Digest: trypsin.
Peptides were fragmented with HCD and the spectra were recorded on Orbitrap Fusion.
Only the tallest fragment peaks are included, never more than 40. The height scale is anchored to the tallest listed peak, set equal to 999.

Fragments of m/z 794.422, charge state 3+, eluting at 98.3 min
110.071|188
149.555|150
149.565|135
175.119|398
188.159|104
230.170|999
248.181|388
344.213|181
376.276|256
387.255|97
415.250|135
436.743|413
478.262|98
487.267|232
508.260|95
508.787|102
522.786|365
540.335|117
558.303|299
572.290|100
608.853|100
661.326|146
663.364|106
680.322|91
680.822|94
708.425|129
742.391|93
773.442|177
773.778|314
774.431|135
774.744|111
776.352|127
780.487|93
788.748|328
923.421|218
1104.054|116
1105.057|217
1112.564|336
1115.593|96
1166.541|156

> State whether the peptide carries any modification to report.
Yes. The peptide carries the following: a TMT 6/10/11-plex tag on the N-terminus, carbamidomethylation on H9 and a TMT 6/10/11-plex tag on K14.

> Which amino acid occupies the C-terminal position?
Arginine, symbol R.

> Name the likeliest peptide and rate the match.
[TMT6plex]-NAYEESLEH[Carbamidomethyl]LETFK[TMT6plex]R - 90%

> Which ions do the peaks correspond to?
230.17 → tag ion
175.12 → y1
788.75 → p-NH3(3+)
110.07 → imm(H)
344.21 → b1
415.25 → b2
608.85 → y7(2+)
387.26 → a2
680.82 → b9(2+) iso1
780.49 → y4
680.32 → b9(2+)

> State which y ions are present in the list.
y1, y4 and y7.

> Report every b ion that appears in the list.
b1, b2 and b9.